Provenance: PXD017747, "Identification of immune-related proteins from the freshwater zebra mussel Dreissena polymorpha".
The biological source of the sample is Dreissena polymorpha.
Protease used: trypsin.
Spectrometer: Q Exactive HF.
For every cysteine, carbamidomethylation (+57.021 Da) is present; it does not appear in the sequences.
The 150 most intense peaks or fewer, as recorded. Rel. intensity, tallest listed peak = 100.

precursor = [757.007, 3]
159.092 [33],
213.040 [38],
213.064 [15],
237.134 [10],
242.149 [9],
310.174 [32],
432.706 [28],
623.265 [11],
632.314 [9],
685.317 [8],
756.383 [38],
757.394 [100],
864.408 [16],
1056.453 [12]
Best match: IQHGYHQWVNEQM(ox)YEYK (strong)
Molecular formula: C103H141N27O30S; Theoretical neutral mass: 2268.0058 Da; Cleavages seen: 3 of 16; Measured neutral mass: 2267.999 Da; Residues whose order the peaks leave open: I1-Q2, H3-Q7, W8-E15, Y16-K17
Peak labels: 159.092 Imm-W, 242.149 b2, 310.174 y2, 432.706 b7^2, 685.317 y5-CH4SO, 864.408 b7, 1056.453 y8-CH4SO